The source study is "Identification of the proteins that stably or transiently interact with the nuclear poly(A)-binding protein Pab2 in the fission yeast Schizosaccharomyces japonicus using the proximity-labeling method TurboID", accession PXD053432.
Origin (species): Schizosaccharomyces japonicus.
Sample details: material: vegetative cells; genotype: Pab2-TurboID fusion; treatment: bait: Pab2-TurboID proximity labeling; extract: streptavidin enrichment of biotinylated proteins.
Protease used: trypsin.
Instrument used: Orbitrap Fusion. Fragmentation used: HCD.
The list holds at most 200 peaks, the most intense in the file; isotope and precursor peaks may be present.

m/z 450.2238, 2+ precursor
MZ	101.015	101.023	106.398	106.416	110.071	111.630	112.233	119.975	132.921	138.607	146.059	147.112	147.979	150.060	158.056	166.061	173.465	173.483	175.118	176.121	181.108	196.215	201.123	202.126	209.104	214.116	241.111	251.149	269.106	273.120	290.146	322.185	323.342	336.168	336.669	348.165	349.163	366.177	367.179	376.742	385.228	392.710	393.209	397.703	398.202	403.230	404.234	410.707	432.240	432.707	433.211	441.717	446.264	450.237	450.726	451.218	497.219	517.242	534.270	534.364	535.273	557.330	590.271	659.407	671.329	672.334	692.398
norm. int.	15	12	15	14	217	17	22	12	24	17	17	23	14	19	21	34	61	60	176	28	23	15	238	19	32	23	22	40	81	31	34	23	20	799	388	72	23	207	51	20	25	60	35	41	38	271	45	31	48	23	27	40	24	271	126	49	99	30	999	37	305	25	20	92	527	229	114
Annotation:
110.071 Imm-H
175.118 y1
176.121 y1 M+1
201.123 a2
202.126 a2 M+1
241.111 int. HM-CO
251.149 int. IH
269.106 int. HM
273.120 y2-NH3
290.146 y2
336.168 y5^2
336.669 y5^2 M+1
348.165 b3-H2O
366.177 b3
367.179 b3 M+1
392.710 y6^2
393.209 y6^2 M+1
403.230 y3
404.234 y3 M+1
497.219 b4
517.242 y4-NH3
534.270 y4
535.273 y4 M+1
671.329 y5
672.334 y5 M+1
Ranking: {"DIHMIDR": "secure"}
Elemental formula: C37H62N12O12S | Precursor mass error: -0.0 ppm | Share of listed intensity explained: 76% | Species: Schizosaccharomyces japonicus | Observed mass: 898.433 Da | Order not shown by the fragments: none